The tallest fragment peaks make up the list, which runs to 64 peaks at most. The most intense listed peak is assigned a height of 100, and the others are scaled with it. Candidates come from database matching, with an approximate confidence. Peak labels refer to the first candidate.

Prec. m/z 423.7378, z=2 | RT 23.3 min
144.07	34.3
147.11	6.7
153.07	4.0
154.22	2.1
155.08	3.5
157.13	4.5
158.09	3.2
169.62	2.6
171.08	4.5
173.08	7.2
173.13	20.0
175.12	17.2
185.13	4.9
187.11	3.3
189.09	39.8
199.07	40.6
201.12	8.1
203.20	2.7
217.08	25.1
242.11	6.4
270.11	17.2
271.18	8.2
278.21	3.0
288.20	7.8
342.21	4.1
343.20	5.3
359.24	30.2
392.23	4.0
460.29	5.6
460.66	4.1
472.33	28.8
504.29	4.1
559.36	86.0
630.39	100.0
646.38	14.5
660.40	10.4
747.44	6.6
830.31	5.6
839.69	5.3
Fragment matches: 157.13 is int(IA-CO) | 158.09 is y1-NH3 | 173.13 is int(SI-CO) | 175.12 is y1 | 185.13 is int(IA) | 189.09 is a2 | 199.07 is b2-H2O | 201.12 is int(SI) | 217.08 is b2 | 270.11 is b3-H2O | 271.18 is y2-NH3 | 288.20 is y2 | 342.21 is y3-NH3 | 343.20 is int(ASIA) | 359.24 is y3 | 472.33 is y4 | 559.36 is y5 | 630.39 is y6
Leading candidate: DTASIALR [0.99]
Molecular formula: C35H63N11O13 | Mass error: +0.4 ppm | Cleavages seen: 6 of 7 | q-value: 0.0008 | Residues whose order the peaks leave open: D1-T2

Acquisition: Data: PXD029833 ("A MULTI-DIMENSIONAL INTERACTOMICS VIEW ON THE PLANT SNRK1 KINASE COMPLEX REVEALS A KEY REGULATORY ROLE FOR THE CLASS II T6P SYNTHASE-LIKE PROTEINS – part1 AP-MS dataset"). The origin of the sample is Arabidopsis thaliana. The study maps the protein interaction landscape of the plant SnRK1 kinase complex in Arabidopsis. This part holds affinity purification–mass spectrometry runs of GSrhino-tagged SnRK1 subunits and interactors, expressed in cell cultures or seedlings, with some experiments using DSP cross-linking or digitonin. Proteolysis was carried out with trypsin.